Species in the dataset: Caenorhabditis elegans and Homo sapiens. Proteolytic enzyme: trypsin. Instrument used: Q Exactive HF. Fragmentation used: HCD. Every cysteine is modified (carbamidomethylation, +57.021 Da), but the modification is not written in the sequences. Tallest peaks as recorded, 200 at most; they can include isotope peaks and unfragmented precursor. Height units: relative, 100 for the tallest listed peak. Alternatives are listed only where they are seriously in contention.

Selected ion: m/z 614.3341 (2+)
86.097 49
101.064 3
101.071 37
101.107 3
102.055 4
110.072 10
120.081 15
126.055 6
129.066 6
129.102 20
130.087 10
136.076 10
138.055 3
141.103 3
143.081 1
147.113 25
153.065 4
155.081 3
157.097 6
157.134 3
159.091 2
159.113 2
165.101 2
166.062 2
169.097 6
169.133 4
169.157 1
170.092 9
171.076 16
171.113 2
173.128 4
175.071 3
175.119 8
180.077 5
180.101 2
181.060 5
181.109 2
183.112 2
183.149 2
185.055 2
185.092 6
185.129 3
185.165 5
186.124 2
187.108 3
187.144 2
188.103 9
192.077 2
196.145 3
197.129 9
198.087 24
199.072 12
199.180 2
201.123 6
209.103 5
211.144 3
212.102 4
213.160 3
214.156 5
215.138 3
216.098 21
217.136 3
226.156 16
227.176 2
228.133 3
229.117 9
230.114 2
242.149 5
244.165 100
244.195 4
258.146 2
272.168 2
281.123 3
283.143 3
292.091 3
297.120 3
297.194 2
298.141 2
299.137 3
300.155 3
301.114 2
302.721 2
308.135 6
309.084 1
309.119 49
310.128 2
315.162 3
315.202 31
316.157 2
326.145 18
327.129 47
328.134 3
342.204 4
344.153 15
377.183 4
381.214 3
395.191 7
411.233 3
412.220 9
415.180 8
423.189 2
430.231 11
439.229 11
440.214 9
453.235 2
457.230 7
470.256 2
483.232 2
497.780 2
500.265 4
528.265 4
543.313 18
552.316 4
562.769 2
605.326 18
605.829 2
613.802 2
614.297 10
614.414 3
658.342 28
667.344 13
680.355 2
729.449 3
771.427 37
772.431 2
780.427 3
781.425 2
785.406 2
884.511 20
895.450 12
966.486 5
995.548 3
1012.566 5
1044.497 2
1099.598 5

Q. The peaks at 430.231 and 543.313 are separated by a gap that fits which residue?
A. The separation is 113.082, consistent with leucine or isoleucine (L/I) at residue mass 113.084.

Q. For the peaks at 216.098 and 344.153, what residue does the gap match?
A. The interval measures 128.055 and matches glutamine (Q), residue mass 128.059.

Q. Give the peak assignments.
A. immonium L/I (86.097) | a1 (101.071) | immonium K (101.107) | y1-H2O (129.102) | y1-NH3 (130.087) | internal AP-CO (141.103) | y1 (147.113) | internal AP (169.097) | a2 (188.103) | b2-H2O (198.087) | b2-NH3 (199.072) | internal IL-CO (199.180) | internal LD-CO (201.123) | internal QI-CO (214.156) | b2 (216.098) | y2-H2O (226.156) | internal IL (227.176) | internal LD (229.117) | internal QI (242.149) | y2 (244.165) | y3-H2O (297.194) | internal LDA (300.155) | y3 (315.202) | b3-H2O (326.145) | b3-NH3 (327.129) | b3-NH3 isotope (328.134) | internal ILD (342.204) | b3 (344.153) | y4-H2O (412.220) | internal DLDA (415.180) | y4 (430.231) | b4-H2O (439.229) | b4-NH3 (440.214) | internal LDLD (457.230) | y9-H2O^2+ (497.780) | y5 (543.313) | b5-H2O (552.316) | precursor-H2O^2+ (605.326) | precursor-H2O^2+ isotope (605.829) | y6 (658.342) | b6-H2O (667.344) | y7 (771.427) | y7 isotope (772.431) | b7-H2O (780.427) | b7-H2O isotope (781.425) | y8 (884.511) | b8-H2O (895.450) | b9-H2O (966.486) | y9-NH3 (995.548) | y9 (1012.566) | y10 (1099.598)

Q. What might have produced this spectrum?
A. QSQILDLDAPK - 99%